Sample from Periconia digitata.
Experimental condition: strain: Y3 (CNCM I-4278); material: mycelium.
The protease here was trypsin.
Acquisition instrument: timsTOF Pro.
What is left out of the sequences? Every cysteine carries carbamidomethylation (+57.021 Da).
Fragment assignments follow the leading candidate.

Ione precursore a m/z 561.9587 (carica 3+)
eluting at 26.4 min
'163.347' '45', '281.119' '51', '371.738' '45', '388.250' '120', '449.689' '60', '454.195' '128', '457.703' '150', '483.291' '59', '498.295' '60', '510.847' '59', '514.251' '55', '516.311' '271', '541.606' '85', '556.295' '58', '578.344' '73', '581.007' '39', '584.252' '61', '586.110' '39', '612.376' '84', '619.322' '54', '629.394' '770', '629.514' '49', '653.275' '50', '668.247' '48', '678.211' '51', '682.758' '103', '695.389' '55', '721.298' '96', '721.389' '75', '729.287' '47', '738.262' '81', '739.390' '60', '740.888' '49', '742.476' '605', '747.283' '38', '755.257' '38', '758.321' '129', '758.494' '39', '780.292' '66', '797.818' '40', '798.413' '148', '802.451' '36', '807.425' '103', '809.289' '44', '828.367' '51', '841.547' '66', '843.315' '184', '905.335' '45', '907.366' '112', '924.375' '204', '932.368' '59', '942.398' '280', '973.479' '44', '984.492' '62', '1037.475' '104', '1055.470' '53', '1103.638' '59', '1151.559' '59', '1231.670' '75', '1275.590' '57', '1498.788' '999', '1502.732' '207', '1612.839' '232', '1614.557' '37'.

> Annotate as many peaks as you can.
388.25 y3, 516.31 y4, 629.39 y5, 742.48 y6, 371.74 y6(2+), 841.55 y7, 721.39 y13(2+), 1498.79 y14, 1612.84 y15, 584.25 b6, 942.40 b10, 1055.47 b11, 612.38 y5-NH3, 740.89 y14-H2O(2+), 798.41 y15-NH3(2+), 924.38 b10-H2O, 1037.48 b11-H2O, 483.29 internal ILQQ

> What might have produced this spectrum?
ANGGFHGDSVILQQLK
ID confidence: 99%
Other contenders: -

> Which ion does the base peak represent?
The ion y14 gives the peak at m/z 1498.788; it corresponds to the last 14 residues (GGFHGDSVILQQLK), charge 1+.

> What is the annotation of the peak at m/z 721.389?
At m/z 721.389: y13(2+), corresponding to the last 13 residues (GFHGDSVILQQLK), charge 2+.